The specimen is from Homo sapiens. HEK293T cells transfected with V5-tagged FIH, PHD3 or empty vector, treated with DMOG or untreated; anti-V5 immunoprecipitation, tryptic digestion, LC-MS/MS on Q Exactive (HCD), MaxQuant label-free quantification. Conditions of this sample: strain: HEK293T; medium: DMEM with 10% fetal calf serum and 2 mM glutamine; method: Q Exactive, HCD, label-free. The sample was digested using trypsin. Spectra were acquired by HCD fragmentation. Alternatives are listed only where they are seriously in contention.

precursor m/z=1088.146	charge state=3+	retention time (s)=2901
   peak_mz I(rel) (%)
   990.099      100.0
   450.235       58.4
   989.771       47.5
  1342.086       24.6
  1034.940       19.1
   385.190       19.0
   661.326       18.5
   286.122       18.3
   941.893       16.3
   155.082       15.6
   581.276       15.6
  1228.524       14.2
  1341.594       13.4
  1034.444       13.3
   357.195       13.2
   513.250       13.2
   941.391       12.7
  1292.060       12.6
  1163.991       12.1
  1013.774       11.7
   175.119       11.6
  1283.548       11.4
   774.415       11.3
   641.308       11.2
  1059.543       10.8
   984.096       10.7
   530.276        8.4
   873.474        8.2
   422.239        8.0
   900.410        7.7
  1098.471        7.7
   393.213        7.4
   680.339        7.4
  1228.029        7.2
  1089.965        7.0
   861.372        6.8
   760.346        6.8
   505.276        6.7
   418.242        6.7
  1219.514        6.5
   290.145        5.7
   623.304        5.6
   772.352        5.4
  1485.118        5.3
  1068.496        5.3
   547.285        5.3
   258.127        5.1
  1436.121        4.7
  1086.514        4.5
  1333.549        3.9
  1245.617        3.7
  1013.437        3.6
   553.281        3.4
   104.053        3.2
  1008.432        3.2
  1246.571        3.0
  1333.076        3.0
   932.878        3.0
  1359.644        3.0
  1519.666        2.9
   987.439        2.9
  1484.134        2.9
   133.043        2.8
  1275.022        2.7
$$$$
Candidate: (-17.03)-QLAPGMVQQMQSVC(+57.02)SDC(+57.02)NGEGEVINEKDR
Estimated probability: 99%
Mods: cyclisation to pyroglutamate on the N-terminus, carbamidomethylation on C14 and carbamidomethylation on C17
Explained intensity: 68%
Backbone bonds with an ion: 23 of 28
Order taken from the database: Q1-L2, S12-V13, S15-D16, G19-E20, G21-E22
What each peak is:
- 104.053: immonium M
- 133.043: immonium C(cam)
- 155.082: internal PG
- 175.119: y1+
- 286.122: internal PGM
- 290.145: y2+
- 385.190: internal PGMV
- 393.213: b4+
- 418.242: y3+
- 422.239: a5+
- 450.235: b5+
- 513.250: internal PGMVQ
- 530.276: y9++
- 547.285: y4+
- 553.281: a6+
- 581.276: b6+
- 623.304: y11++
- 641.308: internal PGMVQQ
- 661.326: y5+
- 680.339: b7+
- 760.346: y13++
- 774.415: y6+
- 861.372: y15++
- 873.474: y7+
- 932.878: y16-NH3++
- 941.391: y16++
- 941.893: y16++ 13C
- 1013.437: y27+++
- 1013.774: y27+++ 13C
- 1034.444: y18++
- 1034.940: y18++ 13C
- 1059.543: y9+
- 1089.965: y19-NH3++
- 1098.471: y19++
- 1163.991: y20++
- 1219.514: y21-NH3++
- 1228.029: y21++
- 1228.524: y21++ 13C
- 1245.617: y11+
- 1283.548: y22-NH3++
- 1292.060: y22++
- 1333.076: y23-NH3++
- 1341.594: y23++
- 1342.086: y23++ 13C
- 1359.644: y12+
- 1484.134: y26++
- 1519.666: y13+